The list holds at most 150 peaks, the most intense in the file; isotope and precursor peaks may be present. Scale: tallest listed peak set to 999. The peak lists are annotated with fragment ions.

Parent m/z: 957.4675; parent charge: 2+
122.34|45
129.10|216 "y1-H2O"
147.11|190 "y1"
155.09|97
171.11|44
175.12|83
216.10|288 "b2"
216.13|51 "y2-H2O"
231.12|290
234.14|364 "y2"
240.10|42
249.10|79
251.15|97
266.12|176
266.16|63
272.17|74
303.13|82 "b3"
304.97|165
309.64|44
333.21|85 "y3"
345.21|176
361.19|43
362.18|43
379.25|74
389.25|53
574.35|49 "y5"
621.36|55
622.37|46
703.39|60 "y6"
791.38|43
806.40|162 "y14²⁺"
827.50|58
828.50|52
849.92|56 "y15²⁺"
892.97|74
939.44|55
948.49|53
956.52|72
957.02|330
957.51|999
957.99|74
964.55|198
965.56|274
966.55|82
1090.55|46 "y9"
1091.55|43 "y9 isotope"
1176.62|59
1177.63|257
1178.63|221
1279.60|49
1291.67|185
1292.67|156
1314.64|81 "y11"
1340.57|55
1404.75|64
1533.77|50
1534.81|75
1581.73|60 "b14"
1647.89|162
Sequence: SQSPSISHC[Carbamidomethyl]QVEQLVSK (99%)
Mods: carbamidomethylation on C9
Calculated monoisotopic mass: 1912.9313 Da
Explained intensity: 25%
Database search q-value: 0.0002
Protein: HORMA domain-containing protein 1 (Hormad1, Q9D5T7)
Species: Mus musculus
Neutral mass: 1912.920 Da
Another precursor seems to contribute: KHLEINPDHPIVETLR (2+), giving y1 at 175.12 | b2 at 266.16 | b3 at 379.25 | y3 at 389.25 | y7 at 827.50 | y8 at 964.55

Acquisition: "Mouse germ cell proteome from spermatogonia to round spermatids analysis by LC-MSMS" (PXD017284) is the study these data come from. Species sampled: Mus musculus. Digestion protease: trypsin. For these measurements the instrument was Q Exactive HF and fragmentation was done by HCD.